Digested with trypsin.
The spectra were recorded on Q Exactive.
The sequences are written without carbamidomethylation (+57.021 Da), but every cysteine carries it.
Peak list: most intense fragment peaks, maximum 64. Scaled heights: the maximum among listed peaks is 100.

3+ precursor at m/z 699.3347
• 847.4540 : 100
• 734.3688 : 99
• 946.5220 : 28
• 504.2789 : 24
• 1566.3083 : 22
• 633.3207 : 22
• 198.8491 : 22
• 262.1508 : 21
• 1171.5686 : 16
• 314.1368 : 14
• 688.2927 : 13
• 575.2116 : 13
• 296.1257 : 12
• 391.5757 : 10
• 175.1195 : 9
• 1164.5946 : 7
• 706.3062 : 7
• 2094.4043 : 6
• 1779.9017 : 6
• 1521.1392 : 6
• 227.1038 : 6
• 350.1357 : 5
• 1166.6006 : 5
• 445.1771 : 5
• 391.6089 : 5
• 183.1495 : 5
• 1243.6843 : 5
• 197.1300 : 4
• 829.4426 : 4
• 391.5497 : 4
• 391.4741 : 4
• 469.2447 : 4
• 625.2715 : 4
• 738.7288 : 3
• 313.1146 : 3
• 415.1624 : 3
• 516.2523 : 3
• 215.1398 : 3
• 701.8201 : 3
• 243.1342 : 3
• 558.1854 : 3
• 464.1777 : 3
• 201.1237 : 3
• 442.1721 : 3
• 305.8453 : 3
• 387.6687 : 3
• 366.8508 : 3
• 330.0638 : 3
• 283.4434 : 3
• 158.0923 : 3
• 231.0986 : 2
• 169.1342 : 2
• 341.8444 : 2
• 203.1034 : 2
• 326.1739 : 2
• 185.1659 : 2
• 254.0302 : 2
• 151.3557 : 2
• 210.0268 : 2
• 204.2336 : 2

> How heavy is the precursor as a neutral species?
The m/z less the proton mass (1.00728), all multiplied by 3, is 2094.982 Da.

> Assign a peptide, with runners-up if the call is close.
ENSFDLPESMVLTELESR 99%

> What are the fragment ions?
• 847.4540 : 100 y7
• 734.3688 : 99 y6
• 946.5220 : 28 y8
• 504.2789 : 24 y4
• 1566.3083 : 22 none
• 633.3207 : 22 y5
• 198.8491 : 22 none
• 262.1508 : 21 y2
• 1171.5686 : 16 none
• 314.1368 : 14 PES internal
• 688.2927 : 13 b6-18
• 575.2116 : 13 b5-18
• 296.1257 : 12 PES-18 internal
• 391.5757 : 10 none
• 175.1195 : 9 y1
• 1164.5946 : 7 y10
• 706.3062 : 7 b6
• 2094.4043 : 6 none
• 1779.9017 : 6 none
• 1521.1392 : 6 none
• 227.1038 : 6 PE internal
• 350.1357 : 5 SFD internal
• 1166.6006 : 5 none
• 445.1771 : 5 PESM internal
• 391.6089 : 5 none
• 183.1495 : 5 none
• 1243.6843 : 5 none
• 197.1300 : 4 LT-18 internal
• 829.4426 : 4 y7-18
• 391.5497 : 4 none
• 391.4741 : 4 none
• 469.2447 : 4 none
• 625.2715 : 4 none
• 738.7288 : 3 none
• 313.1146 : 3 b3-18
• 415.1624 : 3 none
• 516.2523 : 3 none
• 215.1398 : 3 LT internal
• 701.8201 : 3 none
• 243.1342 : 3 EL internal
• 558.1854 : 3 none
• 464.1777 : 3 NSFD internal
• 201.1237 : 3 none
• 442.1721 : 3 none
• 305.8453 : 3 none
• 387.6687 : 3 none
• 366.8508 : 3 none
• 330.0638 : 3 none
• 283.4434 : 3 none
• 158.0923 : 3 y1-17
• 231.0986 : 2 TE internal
• 169.1342 : 2 none
• 341.8444 : 2 none
• 203.1034 : 2 TE-28 internal
• 326.1739 : 2 DLP internal
• 185.1659 : 2 none
• 254.0302 : 2 none
• 151.3557 : 2 none
• 210.0268 : 2 none
• 204.2336 : 2 none

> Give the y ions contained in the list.
y1, y2, y4, y5, y6, y7, y8 and y10.

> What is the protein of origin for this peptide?
Trigger factor (tig, A0AAE6M8H5, Treponema phagedenis), residues 313 to 330.